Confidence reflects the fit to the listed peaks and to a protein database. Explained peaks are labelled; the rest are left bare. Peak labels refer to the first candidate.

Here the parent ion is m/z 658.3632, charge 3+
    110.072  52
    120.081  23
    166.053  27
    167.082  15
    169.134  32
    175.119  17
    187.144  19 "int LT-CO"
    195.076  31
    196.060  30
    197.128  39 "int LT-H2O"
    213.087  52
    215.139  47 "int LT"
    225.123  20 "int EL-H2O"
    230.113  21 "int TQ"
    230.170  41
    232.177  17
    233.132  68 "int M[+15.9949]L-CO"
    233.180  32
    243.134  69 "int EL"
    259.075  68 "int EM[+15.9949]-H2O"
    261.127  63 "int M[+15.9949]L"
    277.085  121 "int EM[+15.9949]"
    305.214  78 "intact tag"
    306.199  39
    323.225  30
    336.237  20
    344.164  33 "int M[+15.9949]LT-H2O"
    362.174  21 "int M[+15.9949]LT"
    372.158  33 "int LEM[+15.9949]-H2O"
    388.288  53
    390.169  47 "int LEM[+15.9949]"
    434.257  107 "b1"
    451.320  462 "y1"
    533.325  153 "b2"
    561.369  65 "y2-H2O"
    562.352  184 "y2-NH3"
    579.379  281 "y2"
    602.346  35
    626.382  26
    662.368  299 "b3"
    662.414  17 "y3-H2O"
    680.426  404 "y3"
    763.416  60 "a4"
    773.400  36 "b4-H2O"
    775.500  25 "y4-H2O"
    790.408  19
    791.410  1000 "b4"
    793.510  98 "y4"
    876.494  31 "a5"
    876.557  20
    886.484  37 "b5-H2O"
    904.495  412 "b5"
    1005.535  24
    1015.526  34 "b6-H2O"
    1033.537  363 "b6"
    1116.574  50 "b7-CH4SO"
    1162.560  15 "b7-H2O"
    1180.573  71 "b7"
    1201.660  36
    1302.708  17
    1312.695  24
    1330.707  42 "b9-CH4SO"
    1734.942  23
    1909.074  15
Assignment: [+304.2071]-EVEELEM[+15.9949]LTQK[+304.2071]
Estimated confidence: 0.99
Formula: C73[13C]14H147N15[15N]4O29S; Mass error: -0.3 ppm; Bonds covered: 10 of 10; Source protein: Zyxin (ZYX, A0A9F2QBF9); Precursor neutral mass: 1972.068 Da; Order not fixed by the main ion series: none

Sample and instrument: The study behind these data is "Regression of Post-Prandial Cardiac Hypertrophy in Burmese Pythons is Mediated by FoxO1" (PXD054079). The sample was prepared from Python bivittatus. Sample conditions: material: heart ventricle tissue; mixed: pooled feeding timepoints (TMT multiplex). Proteins were subjected to digestion with trypsin. Source instrument: Q Exactive HF-X. Fragment m/z values are singly charged equivalents where a charge could be assigned, and as recorded otherwise.